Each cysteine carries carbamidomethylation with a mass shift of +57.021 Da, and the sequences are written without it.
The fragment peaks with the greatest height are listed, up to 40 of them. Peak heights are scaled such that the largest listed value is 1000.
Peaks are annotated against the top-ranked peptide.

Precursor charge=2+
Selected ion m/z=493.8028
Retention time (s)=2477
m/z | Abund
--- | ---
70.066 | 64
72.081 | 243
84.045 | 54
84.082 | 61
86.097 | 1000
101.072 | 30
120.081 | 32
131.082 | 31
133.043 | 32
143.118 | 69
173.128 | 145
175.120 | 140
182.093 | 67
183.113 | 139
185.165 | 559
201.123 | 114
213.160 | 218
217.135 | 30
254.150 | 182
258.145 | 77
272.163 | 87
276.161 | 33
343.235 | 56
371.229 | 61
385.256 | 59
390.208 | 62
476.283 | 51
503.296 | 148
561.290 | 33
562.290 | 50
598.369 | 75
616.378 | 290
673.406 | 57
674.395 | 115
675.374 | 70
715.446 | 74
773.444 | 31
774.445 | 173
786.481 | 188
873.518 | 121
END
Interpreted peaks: {"y1": 175.120, "y3": 390.208, "y4": 503.296, "y5": 616.378, "y6": 715.446, "y7": 786.481, "y8": 873.518, "b2": 201.123, "b3": 272.163, "b4": 371.229, "y5-H2O": 598.369, "b2-H2O": 183.113, "b3-H2O": 254.150, "a2": 173.128, "a4": 343.235, "int(VI-CO)": 185.165, "int(VI)": 213.160, "int(SAV)": 258.145, "immonium V": 72.081, "immonium L/I": 86.097}
Matches:
- ISAVILTNR [99%]
Formula: C43H79N13O13; Intensity explained: 78%; Bonds covered: 7 of 8; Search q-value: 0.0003

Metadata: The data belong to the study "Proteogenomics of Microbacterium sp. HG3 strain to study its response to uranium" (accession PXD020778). The sample under study is from Microbacterium sp. Experimental condition: strain: HG3. Protease: trypsin. Data acquired on Q Exactive HF.